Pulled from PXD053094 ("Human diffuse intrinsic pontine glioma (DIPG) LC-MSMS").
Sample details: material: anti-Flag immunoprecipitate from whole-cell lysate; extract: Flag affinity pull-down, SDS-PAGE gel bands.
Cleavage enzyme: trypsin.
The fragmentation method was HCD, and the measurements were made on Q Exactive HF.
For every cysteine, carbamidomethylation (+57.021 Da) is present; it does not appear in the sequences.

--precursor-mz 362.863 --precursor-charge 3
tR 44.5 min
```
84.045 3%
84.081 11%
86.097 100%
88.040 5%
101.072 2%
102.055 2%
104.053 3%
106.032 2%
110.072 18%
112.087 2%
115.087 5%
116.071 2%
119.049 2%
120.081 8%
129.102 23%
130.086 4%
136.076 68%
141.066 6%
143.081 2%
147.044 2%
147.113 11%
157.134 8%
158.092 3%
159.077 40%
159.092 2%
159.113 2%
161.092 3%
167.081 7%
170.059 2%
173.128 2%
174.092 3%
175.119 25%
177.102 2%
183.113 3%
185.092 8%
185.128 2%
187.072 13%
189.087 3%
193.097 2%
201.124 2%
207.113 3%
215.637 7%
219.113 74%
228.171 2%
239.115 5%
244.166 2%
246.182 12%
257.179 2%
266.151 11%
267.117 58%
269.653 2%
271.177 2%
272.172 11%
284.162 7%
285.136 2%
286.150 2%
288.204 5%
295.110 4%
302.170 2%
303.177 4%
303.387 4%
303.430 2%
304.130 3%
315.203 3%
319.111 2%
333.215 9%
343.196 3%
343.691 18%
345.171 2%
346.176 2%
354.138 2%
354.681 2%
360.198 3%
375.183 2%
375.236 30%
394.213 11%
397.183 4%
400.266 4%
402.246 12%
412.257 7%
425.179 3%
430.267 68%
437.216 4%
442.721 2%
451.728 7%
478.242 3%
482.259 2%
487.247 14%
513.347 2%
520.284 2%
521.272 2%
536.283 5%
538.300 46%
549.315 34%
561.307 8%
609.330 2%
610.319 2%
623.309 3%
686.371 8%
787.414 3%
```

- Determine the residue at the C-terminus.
  Arginine (R)

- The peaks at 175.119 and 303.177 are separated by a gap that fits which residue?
  The spacing comes out at 128.058. That corresponds to glutamine (Q), residue mass 128.059.

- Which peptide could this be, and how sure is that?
  LADTHFVQR (99%)

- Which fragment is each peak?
  Q-NH3 immonium	84.045
L/I immonium	86.097
D immonium	88.040
Q immonium	101.072
H immonium	110.072
R-NH3 immonium	112.087
F immonium	120.081
a2	157.134
y1-NH3	158.092
y1	175.119
b2	185.128
y2-NH3	286.150
y2	303.177
y5(2+)	343.691
internal-DTH	354.138
y6(2+)	394.213
y3	402.246
internal-ADTH	425.179
y7-H2O(2+)	442.721
y7(2+)	451.728
y8-H2O(2+)	478.242
y8(2+)	487.247
y4	549.315
y5	686.371
y6	787.414

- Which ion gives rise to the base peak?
  The peak at m/z 86.097 is L/I immonium: the immonium ion of leucine or isoleucine.

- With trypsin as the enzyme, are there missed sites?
  There are none.

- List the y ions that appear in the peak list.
  y1, y2, y3, y4, y5, y6, y7 and y8.

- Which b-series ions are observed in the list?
  b2.